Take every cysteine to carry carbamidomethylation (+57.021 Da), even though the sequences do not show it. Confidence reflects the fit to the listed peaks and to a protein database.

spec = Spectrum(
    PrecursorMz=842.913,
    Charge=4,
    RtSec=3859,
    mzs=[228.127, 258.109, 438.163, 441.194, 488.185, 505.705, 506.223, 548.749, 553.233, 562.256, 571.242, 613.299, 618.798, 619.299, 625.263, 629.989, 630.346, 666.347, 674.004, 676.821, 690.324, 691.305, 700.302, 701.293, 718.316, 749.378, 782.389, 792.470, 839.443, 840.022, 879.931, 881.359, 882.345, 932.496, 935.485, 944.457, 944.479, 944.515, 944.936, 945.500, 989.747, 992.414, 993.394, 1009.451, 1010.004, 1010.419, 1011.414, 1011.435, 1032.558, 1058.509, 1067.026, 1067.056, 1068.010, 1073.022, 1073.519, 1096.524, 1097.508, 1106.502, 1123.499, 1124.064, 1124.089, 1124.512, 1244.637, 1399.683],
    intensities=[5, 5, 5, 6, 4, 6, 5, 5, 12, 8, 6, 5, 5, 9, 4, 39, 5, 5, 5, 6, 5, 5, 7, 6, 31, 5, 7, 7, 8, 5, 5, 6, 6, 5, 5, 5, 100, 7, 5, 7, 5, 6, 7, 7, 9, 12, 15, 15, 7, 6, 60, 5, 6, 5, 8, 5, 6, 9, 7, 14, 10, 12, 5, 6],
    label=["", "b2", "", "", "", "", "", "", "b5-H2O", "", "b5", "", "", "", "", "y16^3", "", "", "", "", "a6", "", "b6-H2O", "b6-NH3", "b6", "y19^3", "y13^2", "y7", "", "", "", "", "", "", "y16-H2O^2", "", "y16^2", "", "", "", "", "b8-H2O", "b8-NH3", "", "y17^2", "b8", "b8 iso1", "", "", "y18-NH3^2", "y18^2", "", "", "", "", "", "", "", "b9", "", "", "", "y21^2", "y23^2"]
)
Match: EQQNAFYEILNMPNLNEEQRN[Deamidated]GFIQSLK - 0.65 or EQQNAFYEILNMPNLN[Deamidated]EEQRNGFIQSLK - 0.10 or EQQNAFYEILNMPNLNEEQ[Deamidated]RNGFIQSLK - 0.05 or something unlisted - 0.20
From protein: Immunoglobulin G-binding protein A (spa, P38507)
Position in protein: 161-188
Neutral mass: 3367.623 Da

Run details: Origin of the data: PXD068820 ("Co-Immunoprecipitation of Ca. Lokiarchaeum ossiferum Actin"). The analysed material came from Candidatus Lokiarchaeum ossiferum. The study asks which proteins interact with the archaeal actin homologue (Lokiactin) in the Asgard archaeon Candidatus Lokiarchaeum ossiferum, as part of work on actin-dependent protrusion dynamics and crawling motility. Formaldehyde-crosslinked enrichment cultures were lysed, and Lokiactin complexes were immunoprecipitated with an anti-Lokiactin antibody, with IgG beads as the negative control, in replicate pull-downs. The sample: material: formaldehyde-crosslinked cell lysate; treatment: IgG beads (control); extract: immunoprecipitation, on-bead digest. Protein cleavage by trypsin. The instrument was timsTOF HT.